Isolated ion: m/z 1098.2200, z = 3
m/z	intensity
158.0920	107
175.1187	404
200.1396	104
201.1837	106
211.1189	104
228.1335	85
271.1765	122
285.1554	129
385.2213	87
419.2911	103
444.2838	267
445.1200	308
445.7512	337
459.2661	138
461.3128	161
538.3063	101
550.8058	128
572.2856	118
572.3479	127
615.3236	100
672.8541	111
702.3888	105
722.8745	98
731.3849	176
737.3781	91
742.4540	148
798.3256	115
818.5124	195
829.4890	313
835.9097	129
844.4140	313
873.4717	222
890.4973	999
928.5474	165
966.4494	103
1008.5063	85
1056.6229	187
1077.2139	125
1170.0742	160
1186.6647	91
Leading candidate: (itraq8)-RVTNDARENEM(ox)DENLEQVSGIIGNLR (confidence 90%)
PTMs: an iTRAQ 8-plex tag on the N-terminus and oxidation on M11 | Theoretical neutral mass: 3291.6420 Da | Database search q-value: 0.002 | Order taken from the database: V2-D5, A6-E16, G20-I21, G23-L25
Labelled peaks: 158.0920 y1-NH3, 175.1187 y1, 200.1396 internal NL-CO, 228.1335 internal NL, 271.1765 y2-NH3, 285.1554 internal IGN, 385.2213 y3-NH3, 445.7512 b5^2, 459.2661 y4, 461.3128 b1, 550.8058 b7-NH3^2, 572.3479 y5, 615.3236 b8-NH3^2, 742.4540 y7, 829.4890 y8, 873.4717 b5-NH3, 890.4973 b5, 928.5474 y9, 1056.6229 y10

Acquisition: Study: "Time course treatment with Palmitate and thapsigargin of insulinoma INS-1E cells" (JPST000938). Derived from Rattus rattus. Sample conditions: material: INS-1E insulinoma cells; strain: INS-1E. Digestion protease: trypsin. Setup: LTQ Orbitrap Velos, HCD.